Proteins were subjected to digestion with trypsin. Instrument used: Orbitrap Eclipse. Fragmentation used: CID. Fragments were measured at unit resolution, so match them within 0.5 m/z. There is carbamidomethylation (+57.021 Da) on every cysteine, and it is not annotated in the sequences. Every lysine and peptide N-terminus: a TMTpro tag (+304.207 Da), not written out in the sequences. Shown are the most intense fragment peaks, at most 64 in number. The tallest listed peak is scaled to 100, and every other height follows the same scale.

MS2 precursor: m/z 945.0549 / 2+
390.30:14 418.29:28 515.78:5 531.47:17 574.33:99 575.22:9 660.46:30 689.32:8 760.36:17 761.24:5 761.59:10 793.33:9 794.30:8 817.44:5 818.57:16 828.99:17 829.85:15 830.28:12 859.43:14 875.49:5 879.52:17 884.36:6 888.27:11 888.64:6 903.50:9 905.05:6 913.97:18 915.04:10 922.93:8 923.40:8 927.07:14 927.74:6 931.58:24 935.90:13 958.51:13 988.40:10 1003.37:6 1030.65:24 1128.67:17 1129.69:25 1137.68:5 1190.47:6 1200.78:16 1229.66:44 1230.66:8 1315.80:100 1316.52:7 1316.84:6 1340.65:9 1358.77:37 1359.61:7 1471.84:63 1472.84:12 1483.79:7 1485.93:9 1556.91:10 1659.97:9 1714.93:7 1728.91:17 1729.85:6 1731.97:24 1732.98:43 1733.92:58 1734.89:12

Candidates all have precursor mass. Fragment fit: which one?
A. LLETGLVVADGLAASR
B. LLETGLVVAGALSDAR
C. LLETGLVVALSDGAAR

Candidate A, LLETGLVVADGLAASR. A count of matched b and y ions gives 22 for A, 18 for B and 18 for C.

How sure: 0.99
Assigned peaks:
390.30	a1
418.29	b1
531.47	b2
574.33	y6
575.22	y6 M+1
660.46	b3
689.32	y7
760.36	y8
761.24	y8 M+1
818.57	b5
859.43	y9
931.58	b6
935.90	p-H2O²⁺
958.51	y10
1030.65	b7
1128.67	y12
1129.69	b8
1200.78	b9
1229.66	y13
1230.66	y13 M+1
1315.80	b10
1340.65	y14-H2O
1358.77	y14
1359.61	y14 M+1
1471.84	y15
1472.84	y15 M+1
1485.93	b12
1556.91	b13
1714.93	b15